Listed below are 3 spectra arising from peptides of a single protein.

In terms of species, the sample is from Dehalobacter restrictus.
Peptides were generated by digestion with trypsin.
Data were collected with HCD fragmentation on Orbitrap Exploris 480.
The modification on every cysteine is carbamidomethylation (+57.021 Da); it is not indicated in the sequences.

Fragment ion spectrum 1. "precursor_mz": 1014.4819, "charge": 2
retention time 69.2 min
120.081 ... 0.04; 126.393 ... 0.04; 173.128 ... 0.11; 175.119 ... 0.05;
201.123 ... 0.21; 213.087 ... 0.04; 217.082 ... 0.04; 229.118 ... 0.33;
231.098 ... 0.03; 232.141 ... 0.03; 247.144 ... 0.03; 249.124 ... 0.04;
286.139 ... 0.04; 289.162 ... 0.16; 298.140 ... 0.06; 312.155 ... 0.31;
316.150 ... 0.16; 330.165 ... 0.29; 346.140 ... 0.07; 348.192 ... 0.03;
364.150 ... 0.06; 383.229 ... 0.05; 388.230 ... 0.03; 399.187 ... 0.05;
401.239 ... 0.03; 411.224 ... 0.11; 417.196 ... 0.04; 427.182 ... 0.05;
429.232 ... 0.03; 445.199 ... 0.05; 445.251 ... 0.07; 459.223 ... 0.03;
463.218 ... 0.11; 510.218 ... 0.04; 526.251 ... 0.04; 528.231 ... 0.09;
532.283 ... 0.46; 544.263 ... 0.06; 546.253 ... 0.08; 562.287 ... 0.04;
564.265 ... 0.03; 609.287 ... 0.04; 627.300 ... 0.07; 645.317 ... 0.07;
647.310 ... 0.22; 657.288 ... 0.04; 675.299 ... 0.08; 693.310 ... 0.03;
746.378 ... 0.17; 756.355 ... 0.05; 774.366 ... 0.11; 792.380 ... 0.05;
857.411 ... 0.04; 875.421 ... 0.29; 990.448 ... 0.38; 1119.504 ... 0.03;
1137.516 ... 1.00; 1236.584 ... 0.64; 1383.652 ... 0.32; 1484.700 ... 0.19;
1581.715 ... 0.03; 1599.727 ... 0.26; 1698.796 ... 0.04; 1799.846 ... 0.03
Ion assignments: {"120.081": "immonium F", "175.119": "y1", "201.123": "a2", "213.087": "ET-H2O internal", "217.082": "DT internal", "229.118": "b2", "231.098": "ET internal", "232.141": "y2", "247.144": "FV internal", "249.124": "TF internal", "289.162": "y3", "298.140": "TVD-H2O internal", "312.155": "b3-H2O", "316.150": "TVD internal", "330.165": "b3", "346.140": "DTF-H2O internal", "348.192": "TFV internal", "364.150": "DTF internal", "388.230": "y4", "401.239": "a4", "411.224": "b4-H2O", "417.196": "TVDT internal", "429.232": "b4", "445.251": "y5", "463.218": "VDTF internal", "526.251": "b5-H2O", "532.283": "y6", "544.263": "b5", "627.300": "b6-H2O", "647.310": "y7", "746.378": "y8", "774.366": "b7-H2O", "792.380": "b7", "857.411": "y9-H2O", "875.421": "y9", "990.448": "y10", "1119.504": "y11-H2O", "1137.516": "y11", "1236.584": "y12", "1383.652": "y13", "1484.700": "y14", "1581.715": "y15-H2O", "1599.727": "y15", "1698.796": "y16", "1799.846": "y17"}
Leading candidate: VETVDTFVFDEVDSGVGGR, confident

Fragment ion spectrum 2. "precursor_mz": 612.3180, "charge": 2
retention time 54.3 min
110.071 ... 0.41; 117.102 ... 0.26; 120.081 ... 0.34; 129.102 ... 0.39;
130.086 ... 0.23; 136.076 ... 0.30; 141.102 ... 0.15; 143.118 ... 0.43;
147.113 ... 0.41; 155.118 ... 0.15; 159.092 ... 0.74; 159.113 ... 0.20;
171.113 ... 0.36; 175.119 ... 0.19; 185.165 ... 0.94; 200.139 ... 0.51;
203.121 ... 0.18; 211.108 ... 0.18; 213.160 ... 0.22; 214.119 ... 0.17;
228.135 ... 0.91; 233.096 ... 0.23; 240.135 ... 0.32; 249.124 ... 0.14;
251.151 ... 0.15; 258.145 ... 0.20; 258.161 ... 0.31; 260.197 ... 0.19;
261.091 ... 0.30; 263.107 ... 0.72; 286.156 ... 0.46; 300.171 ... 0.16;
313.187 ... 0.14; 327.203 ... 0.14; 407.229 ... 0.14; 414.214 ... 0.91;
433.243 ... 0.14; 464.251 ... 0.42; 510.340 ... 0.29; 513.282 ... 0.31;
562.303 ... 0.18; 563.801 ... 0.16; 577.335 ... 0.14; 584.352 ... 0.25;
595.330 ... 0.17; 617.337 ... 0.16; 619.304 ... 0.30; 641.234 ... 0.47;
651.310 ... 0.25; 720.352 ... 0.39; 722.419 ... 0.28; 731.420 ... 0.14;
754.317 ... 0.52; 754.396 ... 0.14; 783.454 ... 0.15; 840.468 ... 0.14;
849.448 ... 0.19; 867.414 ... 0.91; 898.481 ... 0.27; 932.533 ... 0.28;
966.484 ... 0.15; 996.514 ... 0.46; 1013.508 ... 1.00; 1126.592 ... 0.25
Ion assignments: {"120.081": "immonium F", "129.102": "y1-H2O", "130.086": "y1-NH3", "143.118": "a2", "147.113": "y1", "171.113": "b2", "240.135": "b3-H2O", "258.145": "b3", "433.243": "y5", "619.304": "y7", "720.352": "y8", "867.414": "y9", "966.484": "y10"}
Leading candidate: GLSVFTGETGAGK, confident
Probably co-isolated: VQFNSAIGPYK, 2+, precursor 612.32. Ions: b2 228.135, y3 407.229, y4 464.251, y5 577.335, y8 849.448, y9 996.514

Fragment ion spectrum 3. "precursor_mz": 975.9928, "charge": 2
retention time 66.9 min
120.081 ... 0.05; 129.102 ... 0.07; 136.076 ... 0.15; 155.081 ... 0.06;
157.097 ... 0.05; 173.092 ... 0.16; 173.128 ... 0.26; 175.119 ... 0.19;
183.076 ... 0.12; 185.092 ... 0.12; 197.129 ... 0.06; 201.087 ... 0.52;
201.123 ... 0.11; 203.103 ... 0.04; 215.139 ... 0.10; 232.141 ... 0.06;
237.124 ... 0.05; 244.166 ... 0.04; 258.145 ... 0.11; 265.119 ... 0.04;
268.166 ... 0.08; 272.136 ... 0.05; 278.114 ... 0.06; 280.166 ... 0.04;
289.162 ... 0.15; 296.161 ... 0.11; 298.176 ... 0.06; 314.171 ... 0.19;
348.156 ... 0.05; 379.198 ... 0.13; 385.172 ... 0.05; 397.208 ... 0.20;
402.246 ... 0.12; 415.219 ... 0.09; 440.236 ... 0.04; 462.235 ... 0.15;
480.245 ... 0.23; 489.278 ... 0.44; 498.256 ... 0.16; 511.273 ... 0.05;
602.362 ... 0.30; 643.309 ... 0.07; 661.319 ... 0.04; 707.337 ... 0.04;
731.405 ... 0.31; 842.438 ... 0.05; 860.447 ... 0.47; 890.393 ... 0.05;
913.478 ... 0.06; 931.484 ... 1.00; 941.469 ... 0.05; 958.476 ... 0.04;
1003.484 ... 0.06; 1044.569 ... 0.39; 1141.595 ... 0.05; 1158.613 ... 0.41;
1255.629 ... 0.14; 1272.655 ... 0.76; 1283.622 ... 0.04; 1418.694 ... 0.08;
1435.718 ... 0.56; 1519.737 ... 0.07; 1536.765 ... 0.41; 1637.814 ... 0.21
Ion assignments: {"136.076": "immonium Y", "173.092": "a2", "173.128": "LS-CO internal", "175.119": "y1", "183.076": "b2-H2O", "185.092": "TT-H2O internal", "197.129": "LT-H2O internal", "201.087": "b2", "201.123": "LS internal", "203.103": "TT internal", "215.139": "LT internal", "237.124": "TY-CO internal", "265.119": "TY internal", "272.136": "y2-NH3", "278.114": "YN internal", "289.162": "y2", "296.161": "b3-H2O", "314.171": "b3", "397.208": "b4-H2O", "402.246": "y3", "415.219": "b4", "489.278": "y4", "498.256": "b5-H2O", "602.362": "y5", "661.319": "b6-H2O", "731.405": "y6", "842.438": "y7-H2O", "860.447": "y7", "890.393": "b8-NH3", "913.478": "y8-H2O", "931.484": "y8", "1044.569": "y9", "1141.595": "y10-NH3", "1158.613": "y10", "1255.629": "y11-NH3", "1272.655": "y11", "1418.694": "y12-NH3", "1435.718": "y12", "1519.737": "y13-NH3", "1536.765": "y13", "1637.814": "y14"}
Leading candidate: EALTTYNNLAEELSLNR, confident

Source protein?
DNA repair protein RecN (recN, A0A857DGH3).

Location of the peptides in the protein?
GLSVFTGETGAGK (23-35), EALTTYNNLAEELSLNR (356-372), VETVDTFVFDEVDSGVGGR (453-471).

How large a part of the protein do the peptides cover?
Out of 556 residues, 49; that is 9%.